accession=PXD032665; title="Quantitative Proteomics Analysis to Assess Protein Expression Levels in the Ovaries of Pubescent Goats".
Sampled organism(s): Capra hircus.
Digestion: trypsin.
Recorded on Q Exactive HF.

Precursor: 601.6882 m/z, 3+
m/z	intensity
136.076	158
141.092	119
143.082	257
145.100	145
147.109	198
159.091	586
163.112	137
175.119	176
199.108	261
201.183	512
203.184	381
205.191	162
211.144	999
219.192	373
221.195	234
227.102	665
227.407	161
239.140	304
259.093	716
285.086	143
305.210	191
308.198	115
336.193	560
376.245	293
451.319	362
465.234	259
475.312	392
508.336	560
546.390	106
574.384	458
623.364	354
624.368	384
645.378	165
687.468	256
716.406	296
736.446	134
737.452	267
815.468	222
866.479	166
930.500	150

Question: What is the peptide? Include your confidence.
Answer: [iTRAQ8plex]-AVVLWDVASGQVVR
Confidence: strong
Runners-up: none found

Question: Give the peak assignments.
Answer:
159.091,immonium W
175.119,y1
305.210,intact tag
376.245,b1
475.312,b2
546.390,a3
574.384,b3
645.378,y6
687.468,b4
716.406,y7
815.468,y8
930.500,y9

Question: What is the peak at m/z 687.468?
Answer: The identity of the m/z 687.468 peak is b4: the first 4 residues (AVVL), charge 1+.

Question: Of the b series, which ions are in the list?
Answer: b1, b2, b3 and b4.

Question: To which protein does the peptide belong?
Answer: WD repeat domain-containing protein 83 (WDR83, A0A452G4M6), residues 90 to 103.